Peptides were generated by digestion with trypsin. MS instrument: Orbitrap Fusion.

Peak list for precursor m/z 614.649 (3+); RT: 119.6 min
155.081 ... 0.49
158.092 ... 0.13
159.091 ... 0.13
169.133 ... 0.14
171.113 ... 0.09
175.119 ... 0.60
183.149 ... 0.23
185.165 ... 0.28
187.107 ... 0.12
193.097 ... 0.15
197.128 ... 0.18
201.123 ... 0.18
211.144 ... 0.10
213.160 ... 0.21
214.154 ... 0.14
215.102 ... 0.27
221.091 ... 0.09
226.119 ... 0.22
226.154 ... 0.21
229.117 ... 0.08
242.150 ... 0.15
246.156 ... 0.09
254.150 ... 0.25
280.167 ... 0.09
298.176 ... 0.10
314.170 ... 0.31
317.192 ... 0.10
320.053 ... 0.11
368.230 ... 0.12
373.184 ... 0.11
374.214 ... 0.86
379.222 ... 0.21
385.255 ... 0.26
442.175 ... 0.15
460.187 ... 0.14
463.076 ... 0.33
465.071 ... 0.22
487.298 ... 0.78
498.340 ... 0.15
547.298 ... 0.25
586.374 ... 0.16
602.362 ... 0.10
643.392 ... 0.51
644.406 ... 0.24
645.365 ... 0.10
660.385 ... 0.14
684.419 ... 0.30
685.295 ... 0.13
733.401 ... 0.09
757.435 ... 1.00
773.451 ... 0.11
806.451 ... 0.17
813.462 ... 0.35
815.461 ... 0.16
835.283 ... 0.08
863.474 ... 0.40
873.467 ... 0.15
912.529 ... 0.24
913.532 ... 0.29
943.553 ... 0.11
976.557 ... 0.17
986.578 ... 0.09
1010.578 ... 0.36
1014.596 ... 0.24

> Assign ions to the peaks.
m/z 175.119: y1
m/z 547.298: y4
m/z 660.385: y5
m/z 757.435: y6
m/z 379.222: y6++
m/z 913.532: y8
m/z 1010.578: y9
m/z 460.187: b4
m/z 685.295: b6
m/z 158.092: y1-NH3
m/z 442.175: b4-H2O
m/z 254.150: int PGV
m/z 280.167: int PLS-H2O
m/z 298.176: int PLS
m/z 159.091: W immonium

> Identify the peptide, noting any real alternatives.
QAMEPQFPGVPLSVWR
Assignment confidence: confident, 99%

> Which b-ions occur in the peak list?
b4 and b6.